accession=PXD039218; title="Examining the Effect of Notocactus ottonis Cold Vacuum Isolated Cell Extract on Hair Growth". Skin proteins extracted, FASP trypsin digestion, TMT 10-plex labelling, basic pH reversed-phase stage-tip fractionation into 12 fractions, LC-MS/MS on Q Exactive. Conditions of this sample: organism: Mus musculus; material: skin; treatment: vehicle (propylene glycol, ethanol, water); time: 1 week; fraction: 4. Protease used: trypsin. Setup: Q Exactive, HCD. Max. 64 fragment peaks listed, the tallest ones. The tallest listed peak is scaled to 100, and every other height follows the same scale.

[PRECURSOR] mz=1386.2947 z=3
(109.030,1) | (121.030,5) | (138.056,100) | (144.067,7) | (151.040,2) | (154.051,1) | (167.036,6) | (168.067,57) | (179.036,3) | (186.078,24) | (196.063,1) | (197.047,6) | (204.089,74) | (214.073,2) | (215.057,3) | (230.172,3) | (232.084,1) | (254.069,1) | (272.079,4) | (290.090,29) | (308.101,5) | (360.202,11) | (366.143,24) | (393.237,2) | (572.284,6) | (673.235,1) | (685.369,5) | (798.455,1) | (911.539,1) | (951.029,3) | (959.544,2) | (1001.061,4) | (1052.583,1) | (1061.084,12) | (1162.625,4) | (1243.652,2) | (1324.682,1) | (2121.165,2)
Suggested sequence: [TMT6plex]-YTGNASALLILPDQGR with an N-glycan of about 2239 Da, composition not settled 90%
Annotation: 138.06 -> ox HexNAc fragment; 144.07 -> ox HexNAc fragment; 168.07 -> ox HexNAc-2H2O; 186.08 -> ox HexNAc-H2O; 204.09 -> ox HexNAc; 230.17 -> tag ion; 360.20 -> y3; 366.14 -> ox HexHexNAc; 393.24 -> b1; 572.28 -> y5; 685.37 -> y6; 798.46 -> y7; 911.54 -> y8; 959.54 -> Y0^2+; 1061.08 -> Y1^2+; 1162.63 -> Y2^2+; 1243.65 -> Y3^2+; 1324.68 -> Y4^2+; 2121.17 -> Y1